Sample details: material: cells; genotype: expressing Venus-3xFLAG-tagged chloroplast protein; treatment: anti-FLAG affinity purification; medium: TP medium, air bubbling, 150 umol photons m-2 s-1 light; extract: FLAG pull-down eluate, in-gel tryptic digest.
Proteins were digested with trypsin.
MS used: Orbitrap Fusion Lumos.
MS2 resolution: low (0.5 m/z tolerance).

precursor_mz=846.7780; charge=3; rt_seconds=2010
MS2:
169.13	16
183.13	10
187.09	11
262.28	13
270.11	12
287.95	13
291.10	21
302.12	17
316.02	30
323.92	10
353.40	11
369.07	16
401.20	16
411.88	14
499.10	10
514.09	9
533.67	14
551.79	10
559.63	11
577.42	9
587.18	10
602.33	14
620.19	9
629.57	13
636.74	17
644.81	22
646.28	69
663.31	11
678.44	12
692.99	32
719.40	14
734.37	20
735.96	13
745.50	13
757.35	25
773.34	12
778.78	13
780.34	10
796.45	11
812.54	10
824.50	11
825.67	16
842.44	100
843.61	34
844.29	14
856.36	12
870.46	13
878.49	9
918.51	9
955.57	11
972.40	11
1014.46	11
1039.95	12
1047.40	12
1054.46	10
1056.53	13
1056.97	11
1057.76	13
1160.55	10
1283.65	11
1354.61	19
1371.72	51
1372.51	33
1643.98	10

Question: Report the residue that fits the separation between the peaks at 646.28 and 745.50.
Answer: Here the gap is 99.22, a match for valine (V) with its residue mass of 99.07.

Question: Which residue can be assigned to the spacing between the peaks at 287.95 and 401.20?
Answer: The gap is 113.25, which matches leucine or isoleucine (L/I), residue mass 113.08.

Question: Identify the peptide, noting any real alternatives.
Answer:
1. EGTLDVGRVEPCDIVLPVPTVSSR | 0.99

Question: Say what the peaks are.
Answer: y2 = 262.28 | y6 = 646.28 | y6(2+) = 323.92 | y7 = 745.50 | y8 = 842.44 | y9 = 955.57 | y10 = 1054.46 | y13(2+) = 692.99 | y16(2+) = 856.36 | b2 = 187.09 | b3 = 287.95 | b4 = 401.20 | b10 = 1056.53 | b11(2+) = 577.42 | b13 = 1371.72 | y8-18 = 824.50 | b2-18 = 169.13 | b3-18 = 270.11 | y8 iso1 = 843.61